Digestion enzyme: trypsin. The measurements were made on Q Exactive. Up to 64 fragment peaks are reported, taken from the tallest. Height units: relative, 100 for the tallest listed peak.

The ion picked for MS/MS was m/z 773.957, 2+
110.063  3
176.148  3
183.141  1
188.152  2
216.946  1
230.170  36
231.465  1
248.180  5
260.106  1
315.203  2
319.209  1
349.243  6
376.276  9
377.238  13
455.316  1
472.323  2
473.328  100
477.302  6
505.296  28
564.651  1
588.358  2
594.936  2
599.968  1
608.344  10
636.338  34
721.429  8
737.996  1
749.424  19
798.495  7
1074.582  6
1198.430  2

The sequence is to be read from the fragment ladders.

Precursor m/z = 773.957, charge = 2+, neutral mass = 1545.899 Da.

y series (read from the C-terminus; start 19.018, water plus a proton):
y1 376.276: +357.258 = K(+229.16)
y2 473.328: +97.052 = P
y3 588.358: +115.030 = D
y5 798.495: +210.137 = a gap that could be L/I + P
What is left from the last y ion to MH+: 748.41 = a stretch that the mass alone does not identify

b series, reading in from the N-terminus, initial value a proton (1.007):
b1 377.238: +376.231 = F with the terminal +229.16
b2 505.296: +128.058 = Q
b3 636.338: +131.042 = M
b4 749.424: +113.086 = L/I
b? 1074.582: +325.158 = a stretch that the mass alone does not identify
Last b ion to whole peptide (MH+, less water): 454.31 = a gap that could be K(+229.16) + P

These singly charged ions give only part of the sequence: (tmt)-FQML(210.137 Da)DPK(tmt). Each L may be isoleucine.

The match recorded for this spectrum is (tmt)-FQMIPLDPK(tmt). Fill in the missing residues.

210.137 = PL (calculated 210.137)
Its calculated mass is 1545.899 Da, and the precursor gives 1545.899.

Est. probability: 99%
Peak assignments:
y1	376.28
y2	473.33
y3	588.36
y5	798.50
b1	377.24
b2	505.30
b3	636.34
b4	749.42
b7	1074.58
y2-H2O	455.32
a1	349.24
a2	477.30
a3	608.34
a4	721.43
internal QM	260.11
cleaved tag	230.17